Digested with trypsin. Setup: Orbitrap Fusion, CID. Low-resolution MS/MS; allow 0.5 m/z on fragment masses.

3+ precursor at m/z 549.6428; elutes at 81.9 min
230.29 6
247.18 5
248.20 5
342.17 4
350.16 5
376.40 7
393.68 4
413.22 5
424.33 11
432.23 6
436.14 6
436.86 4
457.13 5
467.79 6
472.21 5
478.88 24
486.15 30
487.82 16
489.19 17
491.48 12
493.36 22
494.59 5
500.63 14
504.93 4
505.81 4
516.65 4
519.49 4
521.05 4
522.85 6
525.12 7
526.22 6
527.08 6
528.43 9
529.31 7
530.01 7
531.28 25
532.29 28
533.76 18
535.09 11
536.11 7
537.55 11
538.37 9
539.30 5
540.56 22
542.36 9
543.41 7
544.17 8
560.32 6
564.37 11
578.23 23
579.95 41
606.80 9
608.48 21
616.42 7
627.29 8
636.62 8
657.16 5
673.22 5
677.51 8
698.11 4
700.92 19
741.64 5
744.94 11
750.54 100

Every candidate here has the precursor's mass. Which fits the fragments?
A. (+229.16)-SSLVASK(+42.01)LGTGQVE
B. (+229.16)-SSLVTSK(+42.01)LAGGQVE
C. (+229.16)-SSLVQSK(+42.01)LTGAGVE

The peptide is (+229.16)-SSLVTSK(+42.01)LAGGQVE (B).

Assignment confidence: very high, 98%
Identified fragments: 247.18 [y2]; 432.23 [y4]; 478.88 [b7-H2O++]; 487.82 [b7++]; 489.19 [y5]; 560.32 [y6]; 579.95 [b9++]; 608.48 [b10++]; 616.42 [b4]; 673.22 [y7]; 700.92 [b12++]; 750.54 [b13++]